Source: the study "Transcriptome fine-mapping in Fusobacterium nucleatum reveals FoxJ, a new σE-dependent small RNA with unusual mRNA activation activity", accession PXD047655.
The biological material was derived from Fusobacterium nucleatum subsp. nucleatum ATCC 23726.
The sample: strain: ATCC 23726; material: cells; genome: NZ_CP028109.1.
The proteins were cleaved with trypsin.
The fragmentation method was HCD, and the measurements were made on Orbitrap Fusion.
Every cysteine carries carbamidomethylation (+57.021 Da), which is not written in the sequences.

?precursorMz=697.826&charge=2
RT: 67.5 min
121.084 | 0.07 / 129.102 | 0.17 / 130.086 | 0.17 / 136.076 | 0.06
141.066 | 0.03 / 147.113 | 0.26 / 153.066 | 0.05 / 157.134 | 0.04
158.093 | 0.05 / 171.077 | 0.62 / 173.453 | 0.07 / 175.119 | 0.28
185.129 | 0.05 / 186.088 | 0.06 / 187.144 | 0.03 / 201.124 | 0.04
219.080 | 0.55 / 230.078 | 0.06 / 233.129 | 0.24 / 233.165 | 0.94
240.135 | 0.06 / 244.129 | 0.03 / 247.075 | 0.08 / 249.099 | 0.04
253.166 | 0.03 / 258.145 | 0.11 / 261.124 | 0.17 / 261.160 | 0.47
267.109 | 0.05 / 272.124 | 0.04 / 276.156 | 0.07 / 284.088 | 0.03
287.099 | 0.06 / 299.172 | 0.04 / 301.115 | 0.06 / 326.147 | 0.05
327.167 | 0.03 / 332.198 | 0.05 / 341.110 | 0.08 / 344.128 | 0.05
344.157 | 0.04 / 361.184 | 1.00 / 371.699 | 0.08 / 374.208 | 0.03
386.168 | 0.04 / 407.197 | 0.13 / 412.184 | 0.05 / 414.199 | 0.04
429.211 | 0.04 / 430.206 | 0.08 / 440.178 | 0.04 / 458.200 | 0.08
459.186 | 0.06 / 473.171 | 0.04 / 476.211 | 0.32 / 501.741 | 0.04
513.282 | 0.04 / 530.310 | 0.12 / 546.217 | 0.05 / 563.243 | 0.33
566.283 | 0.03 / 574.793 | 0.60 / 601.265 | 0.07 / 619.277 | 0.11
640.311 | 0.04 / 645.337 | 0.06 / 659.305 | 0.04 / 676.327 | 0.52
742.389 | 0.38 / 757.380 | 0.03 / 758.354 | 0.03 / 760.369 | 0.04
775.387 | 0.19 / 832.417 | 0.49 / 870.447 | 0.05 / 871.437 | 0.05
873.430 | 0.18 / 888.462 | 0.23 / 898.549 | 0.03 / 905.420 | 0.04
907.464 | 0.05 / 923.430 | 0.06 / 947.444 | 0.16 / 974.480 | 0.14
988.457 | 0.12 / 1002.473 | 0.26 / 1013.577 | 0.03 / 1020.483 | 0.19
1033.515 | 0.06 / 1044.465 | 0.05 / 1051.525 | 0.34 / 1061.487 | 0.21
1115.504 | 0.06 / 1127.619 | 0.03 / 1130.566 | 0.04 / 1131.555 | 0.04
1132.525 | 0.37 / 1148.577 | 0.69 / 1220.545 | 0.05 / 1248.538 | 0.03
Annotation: 147.113 = y1, 276.156 = y2, 407.197 = y3, 619.277 = y5, 888.462 = y7, 1051.525 = y8, 1148.577 = y9, 574.793 = y9++, 640.311 = y10++, 247.075 = b2, 344.128 = b3, 873.430 = b7, 988.457 = b8, 1248.538 = b10, 129.102 = y1-H2O, 130.086 = y1-NH3, 258.145 = y2-H2O, 601.265 = y5-H2O, 870.447 = y7-H2O, 871.437 = y7-NH3, 1033.515 = y8-H2O, 1130.566 = y9-H2O, 1131.555 = y9-NH3, 566.283 = y9-NH3++, 219.080 = a2, 1220.545 = a10, 374.208 = int(PYI), 473.171 = int(PDME), 530.310 = int(PYIR), 742.389 = int(PYIRPD), 136.076 = imm(Y)
Peptide call: DMPYIRPDMEK [very strong]
Formula: C60H95N15O19S2; Matched intensity: 35%; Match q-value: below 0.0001; Observed mass: 1393.637 Da